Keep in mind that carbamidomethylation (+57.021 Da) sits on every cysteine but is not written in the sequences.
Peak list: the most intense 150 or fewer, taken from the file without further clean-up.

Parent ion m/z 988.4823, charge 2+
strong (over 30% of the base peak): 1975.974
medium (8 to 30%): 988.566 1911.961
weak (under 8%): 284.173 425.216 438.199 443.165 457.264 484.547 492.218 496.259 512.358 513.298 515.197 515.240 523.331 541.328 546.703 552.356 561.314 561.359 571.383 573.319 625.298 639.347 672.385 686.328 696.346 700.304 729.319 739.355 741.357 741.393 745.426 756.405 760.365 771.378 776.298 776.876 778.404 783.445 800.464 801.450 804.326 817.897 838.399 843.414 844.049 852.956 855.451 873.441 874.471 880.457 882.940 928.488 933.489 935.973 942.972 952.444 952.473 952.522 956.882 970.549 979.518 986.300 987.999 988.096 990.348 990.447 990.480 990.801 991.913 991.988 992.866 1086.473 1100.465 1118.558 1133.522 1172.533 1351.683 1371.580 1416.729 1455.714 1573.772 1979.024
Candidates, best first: {"VM[Oxidation]RPGEPPTVEAAEAMFK": 0.60, "anything else": 0.40}
Precursor neutral mass: 1974.950 Da
Explained peaks:
parent: 1975.974
y4: 496.259
b6: 686.328
y3: 425.216
y6: 696.346
y5: 625.298
b13: 1351.683
y15: 1573.772

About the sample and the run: The sample originates from Caulobacter vibrioides NA1000. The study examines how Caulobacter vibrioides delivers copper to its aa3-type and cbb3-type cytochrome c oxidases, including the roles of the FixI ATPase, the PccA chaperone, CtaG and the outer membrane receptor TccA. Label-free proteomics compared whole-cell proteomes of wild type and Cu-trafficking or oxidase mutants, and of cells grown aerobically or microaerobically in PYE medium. Sample details: strain: NA1000; material: whole cells. The proteins were cleaved with trypsin. Run on timsTOF Pro.